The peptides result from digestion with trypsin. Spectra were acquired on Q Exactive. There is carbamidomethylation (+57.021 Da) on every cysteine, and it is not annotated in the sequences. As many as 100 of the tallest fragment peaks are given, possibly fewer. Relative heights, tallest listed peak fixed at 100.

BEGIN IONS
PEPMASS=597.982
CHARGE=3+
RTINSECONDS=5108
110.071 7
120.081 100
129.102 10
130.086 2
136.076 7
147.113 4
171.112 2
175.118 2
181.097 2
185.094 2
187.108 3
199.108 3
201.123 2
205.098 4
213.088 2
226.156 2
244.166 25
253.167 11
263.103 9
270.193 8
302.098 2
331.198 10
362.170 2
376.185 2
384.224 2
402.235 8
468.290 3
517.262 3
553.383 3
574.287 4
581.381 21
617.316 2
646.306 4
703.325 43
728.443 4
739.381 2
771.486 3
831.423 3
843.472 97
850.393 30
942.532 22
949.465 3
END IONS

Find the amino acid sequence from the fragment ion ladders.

A precursor at m/z 597.982 with charge 3+ means a neutral mass of 1790.924 Da.

y series (read from the C-terminus; start 19.018, water plus a proton):
y1 147.113: +128.095 = K
y2 244.166: +97.053 = P
y3 331.198: +87.032 = S
y4 402.235: +71.037 = A
y5 517.262: +115.027 = D
y6 646.306: +129.044 = E
y7 703.325: +57.019 = G
y8 850.393: +147.068 = F
y9 949.465: +99.072 = V
Subtracting the last y ion from MH+: 842.47 = an unread stretch

The b series is read from the N-terminus and starts from a proton (1.007):
b2 270.193: +269.186 = maybe L/I + R; order not shown
b4 468.290: +198.097 = maybe P + T; order not shown
b5 581.381: +113.091 = L/I
b6 728.443: +147.062 = F
b7 843.472: +115.029 = D
b8 942.532: +99.060 = V

Reading, N- to C-terminus: {269.186}{198.097}LFDVFGEDASPK (unresolved stretches are given as masses). L is written for L/I.

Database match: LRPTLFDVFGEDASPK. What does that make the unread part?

- LR: calculated 269.185, observed 269.186
- PT: calculated 198.100, observed 198.097
The whole peptide comes to 1790.920 Da, against 1790.924 measured.

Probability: 99%
What each peak is: 147.113 y(1); 244.166 y(2); 331.198 y(3); 402.235 y(4); 517.262 y(5); 646.306 y(6); 703.325 y(7); 850.393 y(8); 949.465 y(9); 270.193 b(2); 468.290 b(4); 581.381 b(5); 728.443 b(6); 843.472 b(7); 942.532 b(8); 129.102 y(1)-H2O; 130.086 y(1)-NH3; 226.156 y(2)-H2O; 384.224 y(4)-H2O; 253.167 b(2)-NH3; 175.118 b(3)-H2O(2+); 553.383 a(5); 171.112 int(PT-CO); 181.097 int(PT-H2O); 185.094 int(SP); 199.108 int(PT); 205.098 int(FG); 263.103 int(FD); 302.098 int(GED); 362.170 int(FDV); 376.185 int(LFD); 574.287 int(PTLFD); 120.081 imm(F)